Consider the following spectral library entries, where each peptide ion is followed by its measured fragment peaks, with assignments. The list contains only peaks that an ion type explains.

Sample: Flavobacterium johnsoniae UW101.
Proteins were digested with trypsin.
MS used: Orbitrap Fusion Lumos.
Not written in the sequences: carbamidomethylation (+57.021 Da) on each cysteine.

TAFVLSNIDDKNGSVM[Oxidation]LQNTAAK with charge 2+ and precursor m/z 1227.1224
{173.092, 38%} (b2)
{200.139, 7%} (y2-18)
{201.124, 8%} (y2-17)
{202.082, 11%} (int. SN)
{216.099, 12%} (int. NT)
{218.149, 13%} (y2)
{219.113, 8%} (int. AF)
{219.150, 15%} (int. FV-28)
{247.144, 16%} (int. FV)
{289.188, 11%} (y3)
{302.151, 9%} (b3-18)
{315.166, 10%} (int. LSN)
{318.182, 11%} (int. AFV)
{320.160, 100%} (b3)
{390.235, 20%} (y4)
{419.229, 25%} (b4)
{504.278, 15%} (y5)
{532.311, 7%} (b5)
{632.335, 16%} (y6)
{745.420, 18%} (y7)
{828.457, 12%} (b8-18)
{829.454, 13%} (b8-17)
{846.477, 9%} (b8)
{902.461, 8%} (b17-18^2)
{961.472, 13%} (y18^2)
{1135.582, 10%} (y11)
{1185.625, 8%} (y12-64)
{1186.615, 18%} (b11-18)
{1195.119, 51%} (precursor-64^2)
{1195.622, 89%} (precursor-64^2 iso1)
{1218.115, 14%} (precursor-18^2)
{1313.721, 9%} (y13-64)
{1375.693, 9%} (b13)
{1543.770, 12%} (b15-18)
Match confidence: 99%

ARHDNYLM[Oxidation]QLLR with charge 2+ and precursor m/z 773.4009
{175.119, 7%} (y1)
{211.119, 4%} (b2-17)
{228.146, 3%} (b2)
{271.176, 1%} (y2-17)
{480.231, 7%} (b4)
{573.263, 3%} (b9^2)
{612.386, 1%} (y5-64)
{627.834, 2%} (y10-64^2)
{629.803, 2%} (b10^2)
{659.831, 2%} (y10^2)
{725.467, 2%} (y6-64)
{741.403, 100%} (precursor-64^2)
{764.399, 2%} (precursor-18^2)
{764.887, 2%} (precursor-17^2)
{842.423, 1%} (a7)
{853.394, 1%} (b7-17)
{870.419, 2%} (b7)
{888.536, 1%} (y7-64)
{953.458, 1%} (b8-64)
{1002.574, 7%} (y8-64)
{1066.572, 3%} (y8)
{1081.518, 2%} (b9-64)
{1117.601, 2%} (y9-64)
{1181.603, 1%} (y9)
{1194.604, 1%} (b10-64)
{1254.659, 4%} (y10-64)
Match confidence: 99%

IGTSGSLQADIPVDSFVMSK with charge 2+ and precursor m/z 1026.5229
{171.113, 8%} (b2)
{234.145, 11%} (y2)
{312.155, 25%} (int. PVD)
{332.124, 10%} (int. DSF-18)
{350.135, 10%} (int. DSF)
{365.186, 22%} (y3)
{428.214, 11%} (int. LQAD)
{464.254, 21%} (y4)
{485.236, 16%} (b6-18)
{546.255, 12%} (int. PVDSF)
{611.324, 8%} (y5)
{645.323, 24%} (int. PVDSFV)
{698.356, 27%} (y6)
{813.374, 13%} (y7)
{912.448, 10%} (y8)
{930.455, 16%} (b10)
{1009.503, 100%} (y9)
{1122.585, 17%} (y10)
{1237.619, 21%} (y11)
{1308.653, 30%} (y12)
{1419.684, 11%} (y13-17)
Match confidence: 99%